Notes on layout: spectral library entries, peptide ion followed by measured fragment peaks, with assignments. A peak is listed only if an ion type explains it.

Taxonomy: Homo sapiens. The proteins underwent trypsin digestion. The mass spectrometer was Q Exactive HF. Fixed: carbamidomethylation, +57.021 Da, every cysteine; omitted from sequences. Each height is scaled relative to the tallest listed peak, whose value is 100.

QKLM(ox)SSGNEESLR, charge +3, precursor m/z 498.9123
101.071|8 a1
102.056|32 imm E
112.087|4 imm R-NH3
120.081|5 b2-H2O++
158.093|15 y1-NH3
175.119|72 y1
239.149|6 b2-H2O
240.134|19 b2-NH3
261.128|4 int. LM(ox)
288.203|21 y2
353.217|9 b3-NH3
375.235|100 y3
486.264|15 y4-H2O
504.277|76 y4
615.306|19 y5-H2O
633.319|43 y5
747.357|19 y6
787.365|25 y7-NH3
804.393|28 y7
978.442|6 y9
Conf.: 0.99